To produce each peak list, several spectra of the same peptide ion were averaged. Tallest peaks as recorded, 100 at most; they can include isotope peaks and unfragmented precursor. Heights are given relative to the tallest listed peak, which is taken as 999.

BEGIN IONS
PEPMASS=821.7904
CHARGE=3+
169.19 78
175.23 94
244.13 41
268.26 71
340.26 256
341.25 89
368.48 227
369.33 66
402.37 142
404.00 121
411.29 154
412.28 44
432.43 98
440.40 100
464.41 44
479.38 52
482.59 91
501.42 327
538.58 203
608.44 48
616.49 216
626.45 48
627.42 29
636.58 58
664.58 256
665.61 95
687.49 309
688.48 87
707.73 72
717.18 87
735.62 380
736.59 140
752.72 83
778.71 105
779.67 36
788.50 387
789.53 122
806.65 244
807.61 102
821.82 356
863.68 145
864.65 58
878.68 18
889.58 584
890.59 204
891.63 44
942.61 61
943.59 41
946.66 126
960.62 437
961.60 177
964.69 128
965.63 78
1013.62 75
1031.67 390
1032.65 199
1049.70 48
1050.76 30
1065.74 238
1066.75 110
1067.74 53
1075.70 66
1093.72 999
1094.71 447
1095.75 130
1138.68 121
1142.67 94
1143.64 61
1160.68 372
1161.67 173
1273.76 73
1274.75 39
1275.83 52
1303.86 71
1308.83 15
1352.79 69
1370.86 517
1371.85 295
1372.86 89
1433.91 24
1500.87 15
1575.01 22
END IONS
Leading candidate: RVLVPVAAGTEPIEAATTADVLNR (confidence 99%)
Modified residues: none
Molecular formula: C107H183N31O35
Theoretical neutral mass: 2462.3493 Da
Matched intensity: 78%
Stretches of unproven order: R1-V6, L22-N23
Marked peaks: b(11) at 1093.72 | y(8) at 889.58 | y(13) at 1370.86 | b(11)+i at 1094.71 | y(9) at 960.62 | y(10) at 1031.67 | y(7) at 788.50 | b(7) at 735.62 | y(11) at 1160.68 | y(4) at 501.42 | y(6) at 687.49 | y(13)+i at 1371.85 | b(6) at 664.58 | b(8) at 806.65 | a(11) at 1065.74 | b(7)^2 at 368.48 | y(5) at 616.49 | y(8)+i at 890.59 | y(10)+i at 1032.65 | y(9)+i at 961.60 | y(11)+i at 1161.67 | b(9) at 863.68 | y(3) at 402.37 | b(7)+i at 736.59 | b(10) at 964.69 | b(10)-18 at 946.66 | y(7)+i at 789.53 | b(8)^2 at 404.00 | b(8)+i at 807.61 | a(4) at 440.40 | b(9)^2 at 432.43 | b(6)+i at 665.61 | y(11)-18 at 1142.67 | y(1) at 175.23 | y(6)+i at 688.48 | b(14)^2 at 717.18 | b(15)^2 at 752.72 | b(10)+i at 965.63 | y(10)-18 at 1013.62 | y(12) at 1273.76 | b(13) at 1303.86 | y(13)-18 at 1352.79 | b(11)-18 at 1075.70 | y(9)-18 at 942.61 | b(9)+i at 864.65 | a(6) at 636.58 | y(12)+i at 1274.75 | b(16) at 1575.01

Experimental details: This one is from Zea mays. Precursor fragmentation: HCD. MS2 resolution: low (0.5 m/z tolerance).